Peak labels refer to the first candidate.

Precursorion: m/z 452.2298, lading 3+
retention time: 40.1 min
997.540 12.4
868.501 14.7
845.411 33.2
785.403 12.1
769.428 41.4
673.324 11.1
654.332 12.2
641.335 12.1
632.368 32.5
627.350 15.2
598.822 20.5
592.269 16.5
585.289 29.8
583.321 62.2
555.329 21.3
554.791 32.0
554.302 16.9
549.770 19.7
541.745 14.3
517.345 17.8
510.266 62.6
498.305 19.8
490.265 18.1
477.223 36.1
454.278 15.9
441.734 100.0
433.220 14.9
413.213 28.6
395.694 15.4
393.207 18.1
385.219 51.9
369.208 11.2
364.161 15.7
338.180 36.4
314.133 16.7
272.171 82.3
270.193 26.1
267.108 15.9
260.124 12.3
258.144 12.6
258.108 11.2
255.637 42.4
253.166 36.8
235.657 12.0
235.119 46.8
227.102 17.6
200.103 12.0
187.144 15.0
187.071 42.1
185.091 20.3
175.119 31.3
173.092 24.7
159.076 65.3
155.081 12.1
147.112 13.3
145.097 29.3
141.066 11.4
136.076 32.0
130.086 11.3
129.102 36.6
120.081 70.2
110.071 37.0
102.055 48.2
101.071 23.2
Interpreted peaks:
120.08 → F immonium
510.27 → y4
583.32 → b5
102.06 → E immonium
255.64 → y4^2+
110.07 → H immonium
253.17 → b2-17
129.10 → y1-18
845.41 → b7
175.12 → b3-18^2+
413.21 → y3
270.19 → b2
314.13 → internal PSE
454.28 → b4
364.16 → internal PHE
147.11 → y1
258.14 → y2-18
130.09 → y1-17
Sequence: LRPSEFDPHEK (confidence 99%)
Modified residues: none; Formula: C60H91N17O19; Monoisotopic mass: 1353.6677 Da; Precursor error: -0.1 ppm; Share of listed intensity explained: 34%; Cleavages seen: 6 of 10; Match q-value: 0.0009; Precursor neutral mass: 1353.668 Da; Residues whose order the peaks leave open: L1-R2, P3-S4, F6-D7, H9-E10

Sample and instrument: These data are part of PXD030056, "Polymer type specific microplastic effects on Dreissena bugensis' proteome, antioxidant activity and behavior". Species: Dreissena rostriformis bugensis. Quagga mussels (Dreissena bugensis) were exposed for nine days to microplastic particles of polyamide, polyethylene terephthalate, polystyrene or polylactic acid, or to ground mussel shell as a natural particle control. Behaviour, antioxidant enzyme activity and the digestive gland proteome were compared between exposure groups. Sample details: material: digestive gland. The protease here was trypsin. These spectra were measured on Q Exactive HF-X.